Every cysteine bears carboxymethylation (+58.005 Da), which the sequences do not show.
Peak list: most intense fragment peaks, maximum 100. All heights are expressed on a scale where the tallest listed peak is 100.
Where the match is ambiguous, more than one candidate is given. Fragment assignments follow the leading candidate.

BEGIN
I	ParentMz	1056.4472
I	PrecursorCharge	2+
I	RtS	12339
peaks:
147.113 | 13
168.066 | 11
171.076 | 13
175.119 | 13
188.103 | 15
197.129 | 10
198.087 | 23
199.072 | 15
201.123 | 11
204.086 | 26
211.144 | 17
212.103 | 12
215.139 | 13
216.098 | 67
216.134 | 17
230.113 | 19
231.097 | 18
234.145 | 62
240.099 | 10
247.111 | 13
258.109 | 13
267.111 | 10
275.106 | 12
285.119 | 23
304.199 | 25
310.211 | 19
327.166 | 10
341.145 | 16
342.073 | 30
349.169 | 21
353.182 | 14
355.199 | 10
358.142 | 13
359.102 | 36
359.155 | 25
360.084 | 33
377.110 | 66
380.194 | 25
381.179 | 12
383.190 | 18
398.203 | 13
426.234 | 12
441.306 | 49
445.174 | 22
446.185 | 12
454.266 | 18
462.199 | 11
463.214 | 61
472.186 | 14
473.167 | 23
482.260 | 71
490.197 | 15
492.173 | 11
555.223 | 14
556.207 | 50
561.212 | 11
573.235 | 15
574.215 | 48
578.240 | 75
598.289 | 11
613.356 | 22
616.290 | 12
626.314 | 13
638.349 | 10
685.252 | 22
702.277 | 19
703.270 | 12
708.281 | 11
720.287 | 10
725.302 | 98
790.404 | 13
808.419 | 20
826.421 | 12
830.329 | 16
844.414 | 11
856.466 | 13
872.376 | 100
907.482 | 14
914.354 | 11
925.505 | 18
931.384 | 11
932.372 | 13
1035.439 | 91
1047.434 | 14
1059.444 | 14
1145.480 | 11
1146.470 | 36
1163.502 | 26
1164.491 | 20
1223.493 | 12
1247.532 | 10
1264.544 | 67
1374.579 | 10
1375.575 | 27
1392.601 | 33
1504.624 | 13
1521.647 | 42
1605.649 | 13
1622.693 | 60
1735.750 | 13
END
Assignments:
* 147.113 = y1
* 234.145 = y2
* 349.169 = y3
* 463.214 = y4
* 578.240 = y5
* 725.302 = y6
* 872.376 = y7
* 1035.439 = y8
* 1163.502 = y9
* 1264.544 = y10
* 1392.601 = y11
* 1521.647 = y12
* 1622.693 = y13
* 216.098 = b2
* 377.110 = b3
* 490.197 = b4
* 720.287 = b6
* 216.134 = y2-H2O
* 446.185 = y4-NH3
* 561.212 = y5-NH3
* 708.281 = y6-NH3
* 1145.480 = y9-H2O
* 1146.470 = y9-NH3
* 1375.575 = y11-NH3
* 1504.624 = y12-NH3
* 198.087 = b2-H2O
* 199.072 = b2-NH3
* 359.102 = b3-H2O
* 360.084 = b3-NH3
* 472.186 = b4-H2O
* 473.167 = b4-NH3
* 573.235 = b5-H2O
* 574.215 = b5-NH3
* 702.277 = b6-H2O
* 830.329 = b7-H2O
* 931.384 = b8-H2O
* 932.372 = b8-NH3
* 1059.444 = b9-H2O
* 1223.493 = b10-NH3
* 188.103 = a2
* 462.199 = a4
* 1047.434 = precursor-H2O++
* 197.129 = internal IT-H2O
* 212.103 = internal QT-H2O
* 215.139 = internal IT
* 230.113 = internal QT
* 231.097 = internal TE
* 240.099 = internal EQ-H2O
* 247.111 = internal CI-CO
* 258.109 = internal EQ
* 275.106 = internal CI
* 341.145 = internal TEQ-H2O
* 359.155 = internal TEQ
* 492.173 = internal FDND
Ranked matches: {"QSCITEQTQYFFDNDSK": 0.99}
Modifications: only the fixed ones
Monoisotopic mass: 2110.8790 Da
Precursor error: +0.4 ppm
Share of listed intensity explained: 65%
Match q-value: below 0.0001
Protein: Calcium voltage-gated channel auxiliary subunit alpha2delta 1 (CACNA2D1, A0A8J8XG50)
Species: Callithrix jacchus
Neutral mass: 2110.880 Da

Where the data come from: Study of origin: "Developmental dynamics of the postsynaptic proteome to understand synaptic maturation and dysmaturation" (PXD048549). The study covers Callithrix jacchus and Mus musculus. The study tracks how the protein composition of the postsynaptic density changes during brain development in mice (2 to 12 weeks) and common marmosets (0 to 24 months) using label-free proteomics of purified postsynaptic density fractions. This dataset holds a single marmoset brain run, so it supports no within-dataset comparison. Sample details: health: normal; time: adult; extract: postsynaptic density fraction. Digestion of the proteins employed trypsin. Spectra from Q Exactive HF-X, fragmentation method HCD.